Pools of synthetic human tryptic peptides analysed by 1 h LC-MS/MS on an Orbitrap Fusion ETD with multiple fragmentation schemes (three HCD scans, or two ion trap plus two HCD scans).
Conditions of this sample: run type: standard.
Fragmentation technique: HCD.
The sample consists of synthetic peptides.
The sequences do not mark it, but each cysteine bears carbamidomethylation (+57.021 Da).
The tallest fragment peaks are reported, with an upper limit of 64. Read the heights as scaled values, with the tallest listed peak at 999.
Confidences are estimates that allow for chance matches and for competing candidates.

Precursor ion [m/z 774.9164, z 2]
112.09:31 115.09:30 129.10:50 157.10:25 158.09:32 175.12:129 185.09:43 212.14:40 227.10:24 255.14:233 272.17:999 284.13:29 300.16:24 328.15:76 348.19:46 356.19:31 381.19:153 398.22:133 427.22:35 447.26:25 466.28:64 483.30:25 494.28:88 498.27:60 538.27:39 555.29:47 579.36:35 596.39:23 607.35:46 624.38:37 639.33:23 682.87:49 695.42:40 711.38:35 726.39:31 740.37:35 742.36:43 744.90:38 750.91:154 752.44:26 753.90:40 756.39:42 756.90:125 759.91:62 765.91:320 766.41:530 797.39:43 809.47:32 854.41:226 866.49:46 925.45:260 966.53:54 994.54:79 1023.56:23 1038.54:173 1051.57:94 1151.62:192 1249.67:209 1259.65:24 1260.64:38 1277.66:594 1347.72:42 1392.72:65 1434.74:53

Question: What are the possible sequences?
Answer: PSGRLLAGGGQGPEPR
Estimated probability: 0.99
Other possibilities: none close

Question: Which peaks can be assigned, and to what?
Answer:
y1: 175.12
y2: 272.17
y4: 498.27
y5: 555.29
y7: 740.37
y8: 797.39
y9: 854.41
y10: 925.45
y11: 1038.54
y12: 1151.62
y14++: 682.87
y15++: 726.39
b2: 185.09
b4: 398.22
b6: 624.38
b7: 695.42
b8: 752.44
b9: 809.47
b10: 866.49
b11: 994.54
b12: 1051.57
b14: 1277.66
b14++: 639.33
y1-NH3: 158.09
y2-NH3: 255.14
y5-NH3: 538.27
y14-NH3: 1347.72
y15-NH3: 1434.74
b4-NH3: 381.19
b5-NH3: 494.28
b6-NH3: 607.35
b14-H2O: 1259.65
b14-NH3: 1260.64
a2: 157.10
a6: 596.39
a14: 1249.67
precursor-H2O++: 765.91
precursor-NH3++: 766.41
int PE: 227.10
Imm-R-NH3: 112.09